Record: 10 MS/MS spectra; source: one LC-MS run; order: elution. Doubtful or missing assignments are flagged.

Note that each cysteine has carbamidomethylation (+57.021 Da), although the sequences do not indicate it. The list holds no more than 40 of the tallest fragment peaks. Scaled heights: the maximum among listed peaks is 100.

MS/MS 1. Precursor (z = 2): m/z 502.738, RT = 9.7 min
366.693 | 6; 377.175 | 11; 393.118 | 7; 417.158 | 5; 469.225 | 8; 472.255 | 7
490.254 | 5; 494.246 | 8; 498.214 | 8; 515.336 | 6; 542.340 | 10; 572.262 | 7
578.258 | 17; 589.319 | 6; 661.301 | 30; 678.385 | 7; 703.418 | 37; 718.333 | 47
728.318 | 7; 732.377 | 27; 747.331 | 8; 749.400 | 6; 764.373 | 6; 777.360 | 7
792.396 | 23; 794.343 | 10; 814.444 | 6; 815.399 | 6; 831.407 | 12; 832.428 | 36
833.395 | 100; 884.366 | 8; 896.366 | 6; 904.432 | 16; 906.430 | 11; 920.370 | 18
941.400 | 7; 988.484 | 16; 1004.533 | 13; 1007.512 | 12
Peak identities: no assignments
First choice: unassigned

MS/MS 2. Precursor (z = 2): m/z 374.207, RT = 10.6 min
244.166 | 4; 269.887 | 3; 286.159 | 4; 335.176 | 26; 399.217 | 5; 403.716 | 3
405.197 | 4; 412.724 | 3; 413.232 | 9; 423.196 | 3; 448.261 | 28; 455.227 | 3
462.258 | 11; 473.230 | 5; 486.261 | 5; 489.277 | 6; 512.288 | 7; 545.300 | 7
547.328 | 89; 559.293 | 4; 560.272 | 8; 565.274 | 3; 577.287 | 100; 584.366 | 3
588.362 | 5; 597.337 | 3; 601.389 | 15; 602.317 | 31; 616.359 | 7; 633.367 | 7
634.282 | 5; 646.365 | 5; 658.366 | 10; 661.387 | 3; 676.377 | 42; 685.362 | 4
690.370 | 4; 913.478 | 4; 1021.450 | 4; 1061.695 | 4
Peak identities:
* 335.18 = y_3+
* 448.26 = y_4+
* 547.33 = y_5+
* 676.38 = y_6+
* 658.37 = y_6-H2O+
First choice: AEVLMGK
Assignment confidence: more likely than not, 80%
Could also be: none

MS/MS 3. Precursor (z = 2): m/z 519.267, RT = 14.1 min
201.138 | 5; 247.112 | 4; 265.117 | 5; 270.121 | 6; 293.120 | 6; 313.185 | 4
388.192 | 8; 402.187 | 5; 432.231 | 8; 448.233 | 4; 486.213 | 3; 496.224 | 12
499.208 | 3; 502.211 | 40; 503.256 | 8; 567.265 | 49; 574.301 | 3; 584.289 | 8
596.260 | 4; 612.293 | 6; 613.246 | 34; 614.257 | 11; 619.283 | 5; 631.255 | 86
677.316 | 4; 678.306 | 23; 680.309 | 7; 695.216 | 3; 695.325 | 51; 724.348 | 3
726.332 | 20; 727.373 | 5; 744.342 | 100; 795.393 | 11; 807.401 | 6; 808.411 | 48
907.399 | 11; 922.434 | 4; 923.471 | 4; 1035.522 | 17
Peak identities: no assignments
First choice: no peptide assigned

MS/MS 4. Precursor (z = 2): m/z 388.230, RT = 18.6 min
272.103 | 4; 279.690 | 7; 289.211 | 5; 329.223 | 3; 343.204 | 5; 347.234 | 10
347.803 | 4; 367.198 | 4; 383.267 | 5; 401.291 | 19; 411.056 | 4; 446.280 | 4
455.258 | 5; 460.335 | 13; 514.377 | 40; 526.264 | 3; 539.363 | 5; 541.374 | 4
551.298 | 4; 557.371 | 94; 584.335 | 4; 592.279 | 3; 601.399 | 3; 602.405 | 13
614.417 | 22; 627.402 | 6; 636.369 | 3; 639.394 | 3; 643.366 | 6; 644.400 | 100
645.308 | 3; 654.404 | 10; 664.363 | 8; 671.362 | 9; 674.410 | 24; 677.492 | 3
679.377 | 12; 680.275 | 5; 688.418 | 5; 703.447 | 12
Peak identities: no assignments
First choice: not identified

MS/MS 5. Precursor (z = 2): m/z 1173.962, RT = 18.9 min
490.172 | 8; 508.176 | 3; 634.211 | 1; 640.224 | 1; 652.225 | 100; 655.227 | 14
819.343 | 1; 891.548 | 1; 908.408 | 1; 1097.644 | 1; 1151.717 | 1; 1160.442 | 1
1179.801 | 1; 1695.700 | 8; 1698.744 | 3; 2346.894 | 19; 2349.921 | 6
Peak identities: no assignments
First choice: unassigned

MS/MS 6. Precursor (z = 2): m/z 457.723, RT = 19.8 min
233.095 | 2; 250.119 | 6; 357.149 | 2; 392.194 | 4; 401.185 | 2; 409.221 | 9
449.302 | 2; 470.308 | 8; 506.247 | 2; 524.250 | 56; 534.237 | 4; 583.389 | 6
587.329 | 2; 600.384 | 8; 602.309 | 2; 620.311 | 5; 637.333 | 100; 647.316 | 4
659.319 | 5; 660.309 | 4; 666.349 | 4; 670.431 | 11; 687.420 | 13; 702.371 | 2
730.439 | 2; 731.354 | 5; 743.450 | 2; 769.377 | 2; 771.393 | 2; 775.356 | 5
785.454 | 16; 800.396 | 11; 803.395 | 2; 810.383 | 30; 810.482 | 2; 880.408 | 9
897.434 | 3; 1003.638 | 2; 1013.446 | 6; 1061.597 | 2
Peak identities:
* 409.22 = y_3+
* 524.25 = y_4+
* 637.33 = y_5+
* 800.40 = y_6+
* 392.19 = y_3-NH3+
* 620.31 = y_5-NH3+
* 250.12 = a_2+
First choice: NYIDSFR
Assignment confidence: highly likely, 85%
Could also be: none
Mods: none
Elemental formula: C41H59N11O13

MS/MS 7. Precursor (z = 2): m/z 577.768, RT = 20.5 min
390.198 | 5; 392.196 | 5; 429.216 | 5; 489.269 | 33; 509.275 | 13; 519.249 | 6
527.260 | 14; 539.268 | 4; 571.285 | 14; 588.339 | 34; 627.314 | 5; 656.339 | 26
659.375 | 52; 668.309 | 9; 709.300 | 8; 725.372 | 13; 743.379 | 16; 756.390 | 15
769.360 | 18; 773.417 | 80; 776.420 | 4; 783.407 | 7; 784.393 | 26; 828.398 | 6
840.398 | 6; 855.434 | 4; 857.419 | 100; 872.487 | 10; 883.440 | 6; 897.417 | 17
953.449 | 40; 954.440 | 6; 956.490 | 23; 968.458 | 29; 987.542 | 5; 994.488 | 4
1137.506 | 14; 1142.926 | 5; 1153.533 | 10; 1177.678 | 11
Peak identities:
* 392.20 = y_4+
* 539.27 = y_5+
* 668.31 = y_6+
* 769.36 = y_7+
* 897.42 = y_8+
* 968.46 = y_9+
First choice: WAQTEFGGMK
Assignment confidence: highly likely, 90%
Could also be: none
Mods: none
Elemental formula: C52H75N13O15S
Probable co-eluting peptide: KPAPDFSNVNAVVNEK, charge 3, m/z 576.97; its peaks: y_3+ 390.20, y_4+ 489.27, b_5+ 509.28, y_5+ 588.34, b_6+ 656.34, y_6+ 659.38, b_7+ 743.38, y_7+ 773.42, b_8+ 857.42, y_8+ 872.49, b_9+ 956.49

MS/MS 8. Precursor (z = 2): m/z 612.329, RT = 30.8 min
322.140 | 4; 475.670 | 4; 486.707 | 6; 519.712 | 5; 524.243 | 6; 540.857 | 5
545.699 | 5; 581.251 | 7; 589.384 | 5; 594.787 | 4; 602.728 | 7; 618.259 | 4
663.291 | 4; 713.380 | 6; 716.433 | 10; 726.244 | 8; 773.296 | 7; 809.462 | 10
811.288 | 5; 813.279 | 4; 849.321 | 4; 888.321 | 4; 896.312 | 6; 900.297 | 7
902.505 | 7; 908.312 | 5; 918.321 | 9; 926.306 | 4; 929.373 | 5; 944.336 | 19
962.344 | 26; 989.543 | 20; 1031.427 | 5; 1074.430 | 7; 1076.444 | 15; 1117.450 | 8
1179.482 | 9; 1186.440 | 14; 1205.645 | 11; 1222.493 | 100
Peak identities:
* 716.43 = y_6+
* 902.51 = y_7+
* 989.54 = y_8+
* 322.14 = b_3+
* 618.26 = b_5-H2O+
First choice: SFSWQIQISK
Assignment confidence: more likely than not, 70%
Could also be: none

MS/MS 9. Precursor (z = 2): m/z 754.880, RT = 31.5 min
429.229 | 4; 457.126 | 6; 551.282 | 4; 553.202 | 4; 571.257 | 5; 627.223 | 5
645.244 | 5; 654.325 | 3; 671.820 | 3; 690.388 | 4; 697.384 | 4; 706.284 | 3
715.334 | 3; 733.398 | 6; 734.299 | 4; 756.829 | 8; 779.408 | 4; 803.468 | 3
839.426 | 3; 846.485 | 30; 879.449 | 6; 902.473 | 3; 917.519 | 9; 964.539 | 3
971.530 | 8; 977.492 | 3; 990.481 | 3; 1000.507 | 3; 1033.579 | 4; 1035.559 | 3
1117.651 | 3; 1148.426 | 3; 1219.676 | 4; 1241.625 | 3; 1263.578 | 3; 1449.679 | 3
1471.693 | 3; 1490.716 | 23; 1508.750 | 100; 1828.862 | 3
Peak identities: no assignments
First choice: unidentified

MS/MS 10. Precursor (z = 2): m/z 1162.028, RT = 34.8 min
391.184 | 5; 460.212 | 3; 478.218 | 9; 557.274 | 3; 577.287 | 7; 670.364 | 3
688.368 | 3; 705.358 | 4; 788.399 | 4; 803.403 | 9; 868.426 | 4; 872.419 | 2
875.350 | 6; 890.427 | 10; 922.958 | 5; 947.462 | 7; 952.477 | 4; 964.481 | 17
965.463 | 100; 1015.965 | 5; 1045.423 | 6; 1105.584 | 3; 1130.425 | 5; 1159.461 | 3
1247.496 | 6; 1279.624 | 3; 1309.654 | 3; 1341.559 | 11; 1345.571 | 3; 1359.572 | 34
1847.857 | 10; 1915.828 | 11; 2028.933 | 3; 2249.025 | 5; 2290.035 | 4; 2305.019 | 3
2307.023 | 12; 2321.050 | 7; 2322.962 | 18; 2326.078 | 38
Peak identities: no assignments
First choice: none found

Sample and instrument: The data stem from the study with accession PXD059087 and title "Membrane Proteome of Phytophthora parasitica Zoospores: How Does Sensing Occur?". In terms of species, the sample is from Phytophthora nicotianae. Sample details: material: zoospore flagella membrane fraction; time: zoospore stage; medium: V8 liquid medium, then 2% water agar for 7 days, zoospores released in water; extract: membrane-enriched (Mem-PER), SDS-PAGE gel band in-gel tryptic digest. Digest: trypsin. Measured on timsTOF Pro.